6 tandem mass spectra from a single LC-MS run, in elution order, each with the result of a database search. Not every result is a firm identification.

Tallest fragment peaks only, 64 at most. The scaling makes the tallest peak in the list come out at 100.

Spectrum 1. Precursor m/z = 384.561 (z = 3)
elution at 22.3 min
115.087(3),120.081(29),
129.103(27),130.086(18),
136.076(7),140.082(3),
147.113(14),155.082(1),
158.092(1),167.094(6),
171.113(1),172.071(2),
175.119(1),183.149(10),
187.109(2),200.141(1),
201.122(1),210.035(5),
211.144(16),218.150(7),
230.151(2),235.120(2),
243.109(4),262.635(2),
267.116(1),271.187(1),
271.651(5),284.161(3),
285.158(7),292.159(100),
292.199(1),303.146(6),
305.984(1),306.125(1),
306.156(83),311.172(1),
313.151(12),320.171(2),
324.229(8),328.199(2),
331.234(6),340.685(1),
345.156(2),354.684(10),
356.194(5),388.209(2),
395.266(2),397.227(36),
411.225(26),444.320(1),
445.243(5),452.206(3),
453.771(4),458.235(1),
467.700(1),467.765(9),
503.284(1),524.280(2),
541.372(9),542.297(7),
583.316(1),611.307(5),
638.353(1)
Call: YRPH[+57.0215]PLLAK - likely, 75%
Identified fragments:
- y1-H2O, 129.103
- y1-NH3, 130.086
- imm(Y), 136.076
- y1, 147.113
- y2-H2O, 200.141
- y2-NH3, 201.122
- y2, 218.150
- y5(2+), 271.187
- b2-NH3, 303.146
- b4(2+), 306.156
- b2, 320.171
- internal PLL, 324.229
- y3, 331.234
- b5(2+), 354.684
- internal PLLA, 395.266
- b6(2+), 411.225
- y4, 444.320
- b7(2+), 467.765
- b8(2+), 503.284
- y5, 541.372
- b4, 611.307

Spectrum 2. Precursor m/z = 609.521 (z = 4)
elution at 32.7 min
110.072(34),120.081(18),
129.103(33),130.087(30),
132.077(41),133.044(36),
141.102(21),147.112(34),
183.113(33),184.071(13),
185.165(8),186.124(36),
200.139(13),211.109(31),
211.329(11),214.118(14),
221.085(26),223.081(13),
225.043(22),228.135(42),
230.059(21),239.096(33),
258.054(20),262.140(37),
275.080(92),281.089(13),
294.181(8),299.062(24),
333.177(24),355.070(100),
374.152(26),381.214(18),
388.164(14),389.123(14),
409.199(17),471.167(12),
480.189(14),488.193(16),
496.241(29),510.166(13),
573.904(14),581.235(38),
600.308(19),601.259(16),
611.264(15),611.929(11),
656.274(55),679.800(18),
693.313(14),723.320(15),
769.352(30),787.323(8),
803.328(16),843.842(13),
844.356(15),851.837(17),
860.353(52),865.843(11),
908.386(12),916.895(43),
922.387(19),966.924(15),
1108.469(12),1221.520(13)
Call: INC[+57.0215]NVINC[+57.0215]SHNNSHIC[+57.0215]YADK isolated at M+2 - confident, 98%
Modified residues: carbamidomethylation on C3, carbamidomethylation on C8 and carbamidomethylation on C16; Bonds covered: 14 of 19; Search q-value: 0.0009; Residues the ladder does not order: I1-N2, N4-V5, N11-H14
Identified fragments:
- imm(H), 110.072
- y1-H2O, 129.103
- y1-NH3, 130.087
- imm(C(cam)), 133.044
- y1, 147.112
- a2, 200.139
- b2-NH3, 211.109
- b2, 228.135
- y2, 262.140
- y3, 333.177
- internal C[+57.0215]NV, 374.152
- b3, 388.164
- internal NC[+57.0215]N, 389.123
- internal NC[+57.0215]NV, 488.193
- y4, 496.241
- internal C[+57.0215]YAD, 510.166
- y14(3+), 573.904
- y10(2+), 611.264
- y5, 656.274
- y11(2+), 679.800
- y12(2+), 723.320
- y6, 769.352
- y13(2+), 803.328
- y14-NH3(2+), 851.837
- y14(2+), 860.353
- y15-NH3(2+), 908.386
- y15(2+), 916.895
- y10, 1221.520

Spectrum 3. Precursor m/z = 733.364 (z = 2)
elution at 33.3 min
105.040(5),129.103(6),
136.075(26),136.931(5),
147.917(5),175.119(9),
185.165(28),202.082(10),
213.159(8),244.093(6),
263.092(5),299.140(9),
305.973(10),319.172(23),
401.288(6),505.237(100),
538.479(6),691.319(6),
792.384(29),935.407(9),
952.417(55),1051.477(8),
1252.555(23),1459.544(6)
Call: VLSNVC[+57.0215]GSETVSGR isolated at M+1 - probable, 90%
Modified residues: carbamidomethylation on C6; Bonds covered: 6 of 13; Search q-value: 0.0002; Residues the ladder does not order: V1-L2, S3-N4, G7-V11, S12-G13
Identified fragments:
- y1, 175.119
- a2, 185.165
- internal SN, 202.082
- b2, 213.159
- y3, 319.172
- y8, 792.384
- y9-NH3, 935.407
- y9, 952.417
- y10, 1051.477
- y12, 1252.555

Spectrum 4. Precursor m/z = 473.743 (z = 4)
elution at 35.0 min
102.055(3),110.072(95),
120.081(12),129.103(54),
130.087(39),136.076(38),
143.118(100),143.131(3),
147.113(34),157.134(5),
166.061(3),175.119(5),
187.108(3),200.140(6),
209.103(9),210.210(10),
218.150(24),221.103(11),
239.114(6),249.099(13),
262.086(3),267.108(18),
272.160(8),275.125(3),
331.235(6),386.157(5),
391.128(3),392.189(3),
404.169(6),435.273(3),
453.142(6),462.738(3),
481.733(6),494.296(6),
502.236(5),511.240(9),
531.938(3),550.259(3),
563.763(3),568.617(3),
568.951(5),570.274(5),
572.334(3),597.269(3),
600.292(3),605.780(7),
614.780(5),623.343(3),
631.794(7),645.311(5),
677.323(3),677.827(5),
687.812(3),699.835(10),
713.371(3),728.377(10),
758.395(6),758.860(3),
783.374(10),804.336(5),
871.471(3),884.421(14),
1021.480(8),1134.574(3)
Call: IEH[+57.0215]HAILHTC[+57.0215]EYLAK - unlikely, 35%; alternatively [+57.0215]-IEHHAILHTC[+57.0215]EYLAK - unlikely, 25%; alternatively IEHH[+57.0215]AILHTC[+57.0215]EYLAK - unlikely, 5%
The site of the modification is ambiguous.
Identified fragments for the leading candidate:
- imm(E), 102.055
- imm(H), 110.072
- y1-H2O, 129.103
- y1-NH3, 130.087
- imm(Y), 136.076
- y1, 147.113
- y2-H2O, 200.140
- internal HA, 209.103
- y2, 218.150
- internal HT-H2O, 221.103
- internal HT, 239.114
- internal TC[+57.0215], 262.086
- y3, 331.235
- internal TC[+57.0215]E, 391.128
- y6(2+), 392.189
- internal HAIL, 435.273
- internal C[+57.0215]EY, 453.142
- y4, 494.296
- y8-H2O(2+), 502.236
- y8(2+), 511.240
- y5, 623.343
- b5, 645.311
- b11(2+), 699.835
- y12(2+), 728.377
- b6, 758.395
- y6, 783.374
- y7, 884.421
- y8, 1021.480
- y9, 1134.574

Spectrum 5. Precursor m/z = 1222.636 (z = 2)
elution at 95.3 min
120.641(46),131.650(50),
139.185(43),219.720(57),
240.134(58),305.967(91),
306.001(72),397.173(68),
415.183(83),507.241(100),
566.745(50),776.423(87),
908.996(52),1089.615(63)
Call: EGVEVNPIDGTELTVLGLVGDTSK isolated at M+2 - possible, 60%
Identified fragments:
- b4-H2O, 397.173
- b4, 415.183
- y5, 507.241
- y8, 776.423
- y11, 1089.615

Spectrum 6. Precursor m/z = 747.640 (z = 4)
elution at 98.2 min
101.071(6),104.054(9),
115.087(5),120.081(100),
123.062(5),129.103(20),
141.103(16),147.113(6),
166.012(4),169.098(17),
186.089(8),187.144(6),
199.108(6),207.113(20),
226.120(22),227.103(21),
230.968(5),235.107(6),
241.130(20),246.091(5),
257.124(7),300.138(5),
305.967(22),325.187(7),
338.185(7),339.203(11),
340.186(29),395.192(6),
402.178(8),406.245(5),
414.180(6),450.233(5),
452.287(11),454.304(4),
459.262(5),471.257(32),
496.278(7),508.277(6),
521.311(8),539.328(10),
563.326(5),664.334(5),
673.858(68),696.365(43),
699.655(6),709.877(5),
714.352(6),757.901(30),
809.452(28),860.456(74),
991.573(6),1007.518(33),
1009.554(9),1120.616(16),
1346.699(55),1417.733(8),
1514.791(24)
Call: LTQQPQIISFAGGMPAPELFPVEEMKK isolated at M+1 - confident, 99%
Modified residues: none; Bonds covered: 13 of 26; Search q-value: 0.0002; Residues the ladder does not order: L1-Q4, P5-Q6, I8-S9, F10-M14, P17-E18, P21-V22, M25-K26
Identified fragments:
- imm(Q), 101.071
- imm(M), 104.054
- imm(F), 120.081
- y1-H2O, 129.103
- internal PA-CO, 141.103
- y1, 147.113
- internal PA, 169.098
- internal AGG, 186.089
- a2, 187.144
- internal PE-CO, 199.108
- internal SF-CO, 207.113
- internal QP, 226.120
- internal PE, 227.103
- internal SF, 235.107
- internal GGM, 246.091
- internal QQ, 257.124
- internal MPA, 300.138
- b3-H2O, 325.187
- internal PQI, 339.203
- internal PEL, 340.186
- internal PAPE, 395.192
- y3, 406.245
- internal PQII, 452.287
- b4, 471.257
- internal PAPEL, 508.277
- y5, 664.334
- y11(2+), 673.858
- b6, 696.365
- internal PVEEMK, 714.352
- y13(2+), 757.901
- b7, 809.452
- y7, 860.456
- b9-H2O, 991.573
- y8, 1007.518
- b9, 1009.554
- y9, 1120.616
- y11, 1346.699
- y12, 1417.733
- y13, 1514.791

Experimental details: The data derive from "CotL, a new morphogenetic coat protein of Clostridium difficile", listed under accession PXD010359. The sample under study is from Clostridioides difficile 630. The study characterises CotL, a spore coat protein of Clostridioides difficile needed for assembly of the spore coat and exosporium. Shotgun proteomics of purified spores was used to identify spore proteins. Only one run, from strain 630 spores, is deposited here. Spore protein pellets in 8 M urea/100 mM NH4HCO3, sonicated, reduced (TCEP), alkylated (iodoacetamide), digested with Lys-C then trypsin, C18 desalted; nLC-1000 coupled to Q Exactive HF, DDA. The sample: strain: 630; material: spores; extract: total spore proteins, urea 8 M. Protease used: trypsin. The spectra come from Q Exactive HF, and fragmentation was by HCD.